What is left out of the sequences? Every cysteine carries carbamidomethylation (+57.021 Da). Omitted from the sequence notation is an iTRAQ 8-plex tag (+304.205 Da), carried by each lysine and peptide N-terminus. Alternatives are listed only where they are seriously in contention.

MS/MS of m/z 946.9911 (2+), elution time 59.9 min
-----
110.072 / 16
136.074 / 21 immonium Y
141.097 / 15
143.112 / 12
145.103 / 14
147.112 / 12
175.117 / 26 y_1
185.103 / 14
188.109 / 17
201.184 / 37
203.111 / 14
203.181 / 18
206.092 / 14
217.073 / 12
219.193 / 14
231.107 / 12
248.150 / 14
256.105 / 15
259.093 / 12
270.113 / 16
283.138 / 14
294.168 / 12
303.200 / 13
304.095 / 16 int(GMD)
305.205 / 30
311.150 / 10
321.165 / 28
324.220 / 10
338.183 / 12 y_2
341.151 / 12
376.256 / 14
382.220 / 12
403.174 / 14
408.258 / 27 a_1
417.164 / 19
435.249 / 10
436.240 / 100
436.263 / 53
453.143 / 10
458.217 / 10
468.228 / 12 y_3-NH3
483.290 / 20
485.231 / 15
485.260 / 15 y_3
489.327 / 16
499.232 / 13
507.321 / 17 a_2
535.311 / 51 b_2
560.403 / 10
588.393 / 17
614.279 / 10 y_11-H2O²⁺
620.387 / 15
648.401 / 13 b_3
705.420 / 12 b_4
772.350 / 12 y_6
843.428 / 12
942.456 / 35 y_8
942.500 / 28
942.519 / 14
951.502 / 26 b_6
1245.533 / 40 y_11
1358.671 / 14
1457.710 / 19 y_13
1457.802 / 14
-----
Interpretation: MVIGMDVAASEFYR (secure, 99%)
Modified residues: only the fixed ones | Chemical formula: C77[13C]7H133N20[15N]O24S2 | Monoisotopic mass: 1891.9479 Da | Error: +10.4 ppm | Backbone bonds with an ion: 9 of 13 | Protein match: Gamma-enolase (Eno2, P07323) | Organism: Rattus norvegicus | Observed mass: 1891.968 Da | Order taken from the database: M5-D6, V7-A8, A9-E11

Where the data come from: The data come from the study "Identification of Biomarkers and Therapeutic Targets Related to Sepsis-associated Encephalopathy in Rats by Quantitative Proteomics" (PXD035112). Material from Rattus norvegicus was analysed. The sample: strain: Sprague-Dawley; material: whole brain tissue; time: 24 h after surgery; mixed groups: cecal ligation and puncture sepsis and sham surgery. Enzyme: trypsin. Mass spectrometer: TripleTOF 5600.